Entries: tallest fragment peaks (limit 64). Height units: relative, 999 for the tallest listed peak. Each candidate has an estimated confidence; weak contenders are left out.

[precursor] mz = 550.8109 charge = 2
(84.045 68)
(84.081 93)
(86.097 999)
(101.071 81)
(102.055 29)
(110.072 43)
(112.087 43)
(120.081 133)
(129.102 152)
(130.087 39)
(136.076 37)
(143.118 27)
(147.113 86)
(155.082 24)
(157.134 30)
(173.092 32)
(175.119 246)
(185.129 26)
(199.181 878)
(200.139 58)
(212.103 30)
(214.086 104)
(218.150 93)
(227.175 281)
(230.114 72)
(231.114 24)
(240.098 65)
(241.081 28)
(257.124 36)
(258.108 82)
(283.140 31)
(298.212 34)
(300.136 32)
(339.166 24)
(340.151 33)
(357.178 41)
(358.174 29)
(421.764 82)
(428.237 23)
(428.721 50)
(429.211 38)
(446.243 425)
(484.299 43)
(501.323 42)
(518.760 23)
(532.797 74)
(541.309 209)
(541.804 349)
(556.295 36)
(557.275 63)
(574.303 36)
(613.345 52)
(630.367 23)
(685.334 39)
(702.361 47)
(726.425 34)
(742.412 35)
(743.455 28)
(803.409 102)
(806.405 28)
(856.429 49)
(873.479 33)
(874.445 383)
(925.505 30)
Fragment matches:
mz,ion
147.113,y1
218.150,y2
446.243,y4
574.303,y5
702.361,y6
803.409,y7
874.445,y8
227.175,b2
298.212,b3
129.102,y1-H2O
130.087,y1-NH3
200.139,y2-H2O
557.275,y5-NH3
685.334,y6-NH3
856.429,y8-H2O
428.721,y8-H2O++
199.181,a2
541.804,precursor-H2O++
155.082,int(AT-H2O)
157.134,int(IA-CO)
173.092,int(AT)
185.129,int(IA)
212.103,int(TQ-H2O)
230.114,int(TQ)
257.124,int(QQ)
300.136,int(PMA)
358.174,int(TQQ)
429.211,int(ATQQ)
84.045,Imm-Q-NH3
84.081,Imm-K-NH3
86.097,Imm-L/I
101.071,Imm-Q
Best hit: LIATQQPMAK [very strong, 99%]
Modifications: none; Formula: C48H85N13O14S; Calculated monoisotopic mass: 1099.6060 Da; Intensity explained: 73%; Backbone bonds with an ion: 7 of 9; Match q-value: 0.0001; Protein's organism: Moorella thermoacetica; Measured neutral mass: 1099.607 Da; Residues whose order the peaks leave open: P7-M8

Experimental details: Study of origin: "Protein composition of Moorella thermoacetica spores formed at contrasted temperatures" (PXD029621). Taxonomy: Moorella thermoacetica ATCC 39073. Sample conditions: strain: ATCC 39073; material: spores; treatment: sporulation at 55 °C; medium: meat liver agar; extract: total spore protein extract. The peptides come from proteins digested with trypsin. Fragmentation was carried out by HCD, with Exactive Plus as the instrument.